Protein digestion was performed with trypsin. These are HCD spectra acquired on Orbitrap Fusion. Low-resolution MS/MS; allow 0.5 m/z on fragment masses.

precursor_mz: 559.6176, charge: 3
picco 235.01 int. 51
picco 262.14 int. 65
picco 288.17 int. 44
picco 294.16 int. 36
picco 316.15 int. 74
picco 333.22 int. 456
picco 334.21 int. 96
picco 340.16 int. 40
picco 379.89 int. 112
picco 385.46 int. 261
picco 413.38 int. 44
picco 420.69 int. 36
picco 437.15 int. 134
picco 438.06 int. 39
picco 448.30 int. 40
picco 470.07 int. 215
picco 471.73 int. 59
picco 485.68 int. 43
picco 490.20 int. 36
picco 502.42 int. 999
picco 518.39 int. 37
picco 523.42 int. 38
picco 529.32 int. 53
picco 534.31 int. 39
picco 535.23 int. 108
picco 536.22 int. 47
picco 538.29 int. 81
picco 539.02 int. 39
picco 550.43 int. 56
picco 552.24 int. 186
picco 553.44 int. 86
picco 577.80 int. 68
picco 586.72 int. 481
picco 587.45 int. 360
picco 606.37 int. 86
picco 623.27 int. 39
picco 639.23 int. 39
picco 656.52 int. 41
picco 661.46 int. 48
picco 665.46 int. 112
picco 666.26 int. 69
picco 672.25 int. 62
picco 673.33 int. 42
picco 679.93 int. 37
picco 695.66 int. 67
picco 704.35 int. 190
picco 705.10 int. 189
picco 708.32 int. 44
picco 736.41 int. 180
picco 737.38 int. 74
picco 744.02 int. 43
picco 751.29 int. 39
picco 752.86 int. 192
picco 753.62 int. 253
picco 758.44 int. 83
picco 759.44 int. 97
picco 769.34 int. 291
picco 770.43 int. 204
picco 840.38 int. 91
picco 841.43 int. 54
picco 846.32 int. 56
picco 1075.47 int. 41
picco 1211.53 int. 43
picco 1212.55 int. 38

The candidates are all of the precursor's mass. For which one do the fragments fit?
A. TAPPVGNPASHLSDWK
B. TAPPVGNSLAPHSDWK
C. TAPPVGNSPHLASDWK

TAPPVGNSLAPHSDWK, listed as B.

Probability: 99%
Peak assignments: 333.22 y2 +WK | 535.23 y4 +SD | 672.25 y5 +H | 769.34 y6 +P | 840.38 y7 +A | 420.69 y7++ | 577.80 y10++ +NSL | 1211.53 y11 +G | 704.35 y13++ +PV | 470.07 y13+++ | 752.86 y14++ +P | 502.42 y14+++ | 523.42 b6 | 316.15 y2-NH3 | 751.29 y6-H2O | 385.46 y6++ or y10+++ | 606.37 y11++ or b13-H2O++ | 536.22 y4 13C | 841.43 y7 13C | 1212.55 y11 13C